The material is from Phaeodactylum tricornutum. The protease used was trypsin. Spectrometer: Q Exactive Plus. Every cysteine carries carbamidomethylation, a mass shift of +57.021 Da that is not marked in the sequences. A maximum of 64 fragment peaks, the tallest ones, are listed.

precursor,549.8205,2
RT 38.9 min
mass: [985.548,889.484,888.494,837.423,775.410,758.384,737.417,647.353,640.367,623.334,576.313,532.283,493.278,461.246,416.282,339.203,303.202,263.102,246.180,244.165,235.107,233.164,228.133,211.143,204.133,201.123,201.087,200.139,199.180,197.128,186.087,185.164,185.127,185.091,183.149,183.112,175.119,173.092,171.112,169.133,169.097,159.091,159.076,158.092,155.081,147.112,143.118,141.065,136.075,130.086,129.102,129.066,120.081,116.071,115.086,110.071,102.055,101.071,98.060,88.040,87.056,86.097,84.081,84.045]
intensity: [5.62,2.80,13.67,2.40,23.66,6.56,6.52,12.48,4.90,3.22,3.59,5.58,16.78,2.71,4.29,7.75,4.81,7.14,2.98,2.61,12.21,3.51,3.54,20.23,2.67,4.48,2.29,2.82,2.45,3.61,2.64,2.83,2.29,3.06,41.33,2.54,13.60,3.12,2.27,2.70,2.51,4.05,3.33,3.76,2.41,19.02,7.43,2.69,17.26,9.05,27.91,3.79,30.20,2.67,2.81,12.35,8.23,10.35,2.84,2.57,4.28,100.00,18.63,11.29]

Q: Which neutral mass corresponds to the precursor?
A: 1097.626 Da, where the mass equals 2 times (m/z − 1.00728).

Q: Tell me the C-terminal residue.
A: Lysine, symbol K.

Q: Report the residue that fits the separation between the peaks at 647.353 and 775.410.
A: A difference of 128.057 is observed; it matches glutamine (Q), residue mass 128.059.

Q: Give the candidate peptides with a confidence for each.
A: IPIQACIGVK
Confidence in the match: high
Runners-up: none in contention

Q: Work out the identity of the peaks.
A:
y1	147.112
y2	246.180
y3	303.202
y4	416.282
y5	576.313
y6	647.353
y7	775.410
y8	888.494
y9	985.548
y9++	493.278
b2	211.143
y1-H2O	129.102
y1-NH3	130.086
y7-NH3	758.384
a2	183.149
int(IG-CO)	143.118
int(IG)	171.112
int(PIQ)	339.203
imm Q-NH3	84.045
imm K-NH3	84.081
imm L/I	86.097
imm Q	101.071

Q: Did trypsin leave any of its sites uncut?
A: Missed cleavages: none.

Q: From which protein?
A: Translation factor GUF1 homolog, mitochondrial (PHATRDRAFT_22622, B7G816), residues 623 to 632.

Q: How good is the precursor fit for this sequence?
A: m/z (calc) = 549.8206; error = -0.2 ppm.

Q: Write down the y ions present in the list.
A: y1, y2, y3, y4, y5, y6, y7, y8 and y9.